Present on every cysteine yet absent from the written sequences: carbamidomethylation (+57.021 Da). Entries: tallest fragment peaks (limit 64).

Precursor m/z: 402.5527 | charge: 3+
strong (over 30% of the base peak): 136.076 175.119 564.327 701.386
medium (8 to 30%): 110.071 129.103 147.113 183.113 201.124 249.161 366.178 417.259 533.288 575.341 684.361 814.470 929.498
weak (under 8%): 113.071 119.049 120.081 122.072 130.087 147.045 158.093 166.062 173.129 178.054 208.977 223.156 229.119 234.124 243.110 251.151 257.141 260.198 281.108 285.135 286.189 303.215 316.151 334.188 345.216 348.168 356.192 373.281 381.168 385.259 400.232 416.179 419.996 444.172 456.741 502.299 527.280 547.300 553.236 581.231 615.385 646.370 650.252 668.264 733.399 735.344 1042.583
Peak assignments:
- y1, 175.119
- y2, 303.215
- y3, 417.259
- y4, 564.327
- y5, 701.386
- y6, 814.470
- y7, 929.498
- y8, 1042.583
- y1-NH3, 158.093
- y2-NH3, 286.189
- y3-NH3, 400.232
- y4-NH3, 547.300
- y5-NH3, 684.361
- y7-NH3^2+, 456.741
- a2, 249.161
- int ID-CO, 201.124
- int IH-CO, 223.156
- int ID, 229.119
- int IH, 251.151
- int HF-CO, 257.141
- int HF, 285.135
- int DIH, 366.178
- immonium H, 110.071
- immonium F, 120.081
- immonium Y, 136.076
Top candidate: YIDIHFNKR - 99%
Modifications: none; Chemical formula: C56H84N16O14; Mass error: +0.8 ppm; Matched intensity: 72%; Backbone bonds with an ion: 8 of 8; Neutral mass: 1204.636 Da; Order taken from the database: none

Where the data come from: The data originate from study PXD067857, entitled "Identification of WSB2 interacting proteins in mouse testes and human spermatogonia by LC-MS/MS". The study's record names Homo sapiens and Mus musculus. Recorded for this sample: material: testis lysate; treatment: anti-WSB2 pull-down. Cleaved with trypsin. The mass spectrometer was Orbitrap Fusion Lumos. Multiply charged fragments may be listed at their singly charged m/z, since the data were charge-deconvoluted.